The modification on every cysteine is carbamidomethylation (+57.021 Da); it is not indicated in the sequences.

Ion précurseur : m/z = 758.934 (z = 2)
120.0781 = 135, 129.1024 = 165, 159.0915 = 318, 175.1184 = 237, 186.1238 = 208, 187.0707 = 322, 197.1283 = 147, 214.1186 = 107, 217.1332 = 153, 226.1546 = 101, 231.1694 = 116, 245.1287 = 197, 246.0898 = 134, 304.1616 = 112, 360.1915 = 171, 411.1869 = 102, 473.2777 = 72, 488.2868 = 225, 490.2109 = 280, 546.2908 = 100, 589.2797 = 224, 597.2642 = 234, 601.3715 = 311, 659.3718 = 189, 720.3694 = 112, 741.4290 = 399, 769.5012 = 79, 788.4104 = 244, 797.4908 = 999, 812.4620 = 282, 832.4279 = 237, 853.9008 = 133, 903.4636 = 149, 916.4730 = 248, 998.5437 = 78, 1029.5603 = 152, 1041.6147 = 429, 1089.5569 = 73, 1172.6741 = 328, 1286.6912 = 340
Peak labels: 120.0781 imm(F); 226.1546 b2; 231.1694 y2; 360.1915 internal-PYV; 473.2777 internal-PYVL; 488.2868 b4; 490.2109 internal-PFMN; 589.2797 internal-PFMNV; 601.3715 b5; 720.3694 y6; 769.5012 a7; 797.4908 b7; 1041.6147 b9; 1286.6912 b11
Top hit: KPYVLPVPFMNVL - confident, 99%
Mods: none; Molecular formula: C75H117N15O16S; Calculated mass: 1515.8523 Da; Explained intensity: 42%; Bonds covered: 6 of 12; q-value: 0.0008; Measured neutral mass: 1515.853 Da; Cleavage: one end was not made by the enzyme

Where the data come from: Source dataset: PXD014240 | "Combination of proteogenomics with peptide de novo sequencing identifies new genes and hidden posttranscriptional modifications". The sample analysed here came from Sordaria macrospora. The sample: strain: R19027 (wild type); genotype: wild type; genome: PRJNA391581; material: mycelium; time: 7 days; medium: BMM liquid medium; method: trypsin digestion, pH 8. Cleavage enzyme: trypsin.